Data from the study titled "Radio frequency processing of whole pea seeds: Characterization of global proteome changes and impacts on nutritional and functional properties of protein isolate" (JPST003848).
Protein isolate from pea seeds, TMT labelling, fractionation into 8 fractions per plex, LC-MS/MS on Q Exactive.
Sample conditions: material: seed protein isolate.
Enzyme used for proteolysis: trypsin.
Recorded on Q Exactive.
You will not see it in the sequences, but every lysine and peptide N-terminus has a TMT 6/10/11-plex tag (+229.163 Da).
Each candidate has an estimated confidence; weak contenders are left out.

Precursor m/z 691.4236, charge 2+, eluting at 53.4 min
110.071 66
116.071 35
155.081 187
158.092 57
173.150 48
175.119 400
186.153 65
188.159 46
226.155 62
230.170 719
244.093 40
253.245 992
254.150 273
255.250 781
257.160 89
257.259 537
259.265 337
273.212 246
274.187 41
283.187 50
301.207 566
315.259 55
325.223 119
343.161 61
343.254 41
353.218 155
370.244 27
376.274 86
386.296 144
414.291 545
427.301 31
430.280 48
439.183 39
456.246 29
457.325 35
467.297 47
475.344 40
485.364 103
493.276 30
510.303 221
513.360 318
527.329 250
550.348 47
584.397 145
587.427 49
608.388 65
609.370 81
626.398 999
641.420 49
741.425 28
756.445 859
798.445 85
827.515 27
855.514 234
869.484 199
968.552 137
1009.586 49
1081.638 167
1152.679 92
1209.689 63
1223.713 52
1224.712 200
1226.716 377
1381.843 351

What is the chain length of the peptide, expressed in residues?
It has 12 residues.

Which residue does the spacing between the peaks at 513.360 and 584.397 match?
The step is 71.037; alanine (A) has residue mass 71.037 and matches it.

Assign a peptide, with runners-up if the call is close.
ALVAGDVPGVVR, 0.99

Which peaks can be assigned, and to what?
155.08 internal PG | 158.09 y1-17 | 175.12 y1 | 230.17 cleaved tag | 244.09 internal AGD | 254.15 internal VPG | 257.16 y2-17 | 273.21 a1 | 274.19 y2 | 301.21 b1 | 343.16 internal VAGD | 353.22 internal VPGV | 386.30 a2 | 414.29 b2 | 430.28 y4 | 485.36 a3 | 510.30 y5-17 | 513.36 b3 | 527.33 y5 | 584.40 b4 | 609.37 y6-17 | 626.40 y6 | 641.42 b5 | 741.43 y7 | 756.45 b6 | 798.45 y8 | 827.52 a7 | 855.51 b7 | 869.48 y9 | 968.55 y10 | 1009.59 b9 | 1081.64 y11 | 1381.84 precursor

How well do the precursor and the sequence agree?
Calculated m/z 691.4219 implies an error of +2.5 ppm.

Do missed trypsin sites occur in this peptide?
Count: 0.